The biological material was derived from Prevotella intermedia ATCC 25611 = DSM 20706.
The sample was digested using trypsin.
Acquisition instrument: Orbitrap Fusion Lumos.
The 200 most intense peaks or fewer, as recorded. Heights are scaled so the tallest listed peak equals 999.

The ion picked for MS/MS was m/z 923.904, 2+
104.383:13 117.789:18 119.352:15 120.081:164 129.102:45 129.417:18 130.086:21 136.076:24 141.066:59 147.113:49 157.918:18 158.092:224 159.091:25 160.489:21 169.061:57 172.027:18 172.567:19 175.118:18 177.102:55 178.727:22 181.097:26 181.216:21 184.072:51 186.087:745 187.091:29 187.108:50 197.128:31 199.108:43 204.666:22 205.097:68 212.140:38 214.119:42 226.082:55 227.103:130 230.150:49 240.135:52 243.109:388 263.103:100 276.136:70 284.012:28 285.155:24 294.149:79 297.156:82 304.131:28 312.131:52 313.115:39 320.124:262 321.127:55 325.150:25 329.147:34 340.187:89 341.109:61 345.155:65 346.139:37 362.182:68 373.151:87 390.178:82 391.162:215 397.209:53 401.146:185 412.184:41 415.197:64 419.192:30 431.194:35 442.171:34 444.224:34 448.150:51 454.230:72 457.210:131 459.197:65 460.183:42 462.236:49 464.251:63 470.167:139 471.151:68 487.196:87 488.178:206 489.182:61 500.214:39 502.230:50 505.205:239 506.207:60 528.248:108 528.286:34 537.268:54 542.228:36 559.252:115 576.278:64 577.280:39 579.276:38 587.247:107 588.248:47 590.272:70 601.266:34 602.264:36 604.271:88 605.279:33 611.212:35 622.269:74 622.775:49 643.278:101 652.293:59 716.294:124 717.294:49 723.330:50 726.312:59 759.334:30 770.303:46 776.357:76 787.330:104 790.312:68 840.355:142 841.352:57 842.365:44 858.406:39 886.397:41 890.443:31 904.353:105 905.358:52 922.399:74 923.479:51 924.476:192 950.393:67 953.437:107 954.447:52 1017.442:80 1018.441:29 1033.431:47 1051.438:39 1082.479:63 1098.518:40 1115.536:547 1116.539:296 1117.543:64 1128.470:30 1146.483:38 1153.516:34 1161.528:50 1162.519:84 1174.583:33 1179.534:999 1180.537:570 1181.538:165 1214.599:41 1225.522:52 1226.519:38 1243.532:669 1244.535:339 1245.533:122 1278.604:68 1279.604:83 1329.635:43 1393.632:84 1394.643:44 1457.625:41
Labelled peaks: 147.113 y1 +K, 294.149 y2 +M[Oxidation], 457.210 y3 +Y, 528.248 y4 +A, 643.278 y5 +D, 790.312 y6 +M[Oxidation], 904.353 y7 +N, 1017.442 y8 +I, 1146.483 y9 +E, 1243.532 y10 +P, 622.269 y10++, 1457.625 y12 +DV, 186.087 b2 +NA, 243.109 b3 +G, 390.178 b4 +F, 505.205 b5 +D, 604.271 b6 +V, 129.102 y1-H2O, 130.086 y1-NH3, 230.150 y2-CH4SO, 276.136 y2-H2O, 464.251 y4-CH4SO, 579.276 y5-CH4SO, 726.312 y6-CH4SO, 840.355 y7-CH4SO, 953.437 y8-CH4SO, 500.214 y8-H2O++, 1082.479 y9-CH4SO, 1128.470 y9-H2O, 1179.534 y10-CH4SO, 1225.522 y10-H2O, 590.272 y10-CH4SO++, 1278.604 y11-CH4SO, 1393.632 y12-CH4SO, 169.061 b2-NH3, 226.082 b3-NH3, 373.151 b4-NH3, 487.196 b5-H2O, 488.178 b5-NH3, 587.247 b6-NH3, 158.092 a2, 362.182 a4, 576.278 a6, 320.124 internal-GFD, 340.187 internal-PEI, 391.162 internal-AGFD, 419.192 internal-GFDV, 448.150 internal-NM[Oxidation]DA, 454.230 internal-PEIN, 601.266 internal-PEINM[Oxidation], 716.294 internal-PEINM[Oxidation]D, 120.081 immonium F, 136.076 immonium Y, 187.091 b2 isotope, 321.127 internal-GFD isotope, 489.182 b5-NH3 isotope, 506.207 b5 isotope, 577.280 a6 isotope, 588.248 b6-NH3 isotope, 605.279 b6 isotope, 622.775 y10++ isotope, 717.294 internal-PEINM[Oxidation]D isotope, 841.352 y7-CH4SO isotope, 905.358 y7 isotope, 954.447 y8-CH4SO isotope, 1018.441 y8 isotope, 1180.537 y10-CH4SO isotope, 1181.538 y10-CH4SO 2nd isotope, 1226.519 y10-H2O isotope, 1244.535 y10 isotope, 1245.533 y10 2nd isotope, 1279.604 y11-CH4SO isotope, 1394.643 y12-CH4SO isotope
Shortlist: {"NAGFDVPEINM[Oxidation]DAYM[Oxidation]K": "99%"}
PTMs: oxidation on M11 and oxidation on M15 | Elemental formula: C79H119N19O28S2 | Monoisotopic mass: 1845.7913 Da | Cleavages seen: 14 of 15 | Order not shown by the fragments: N1-A2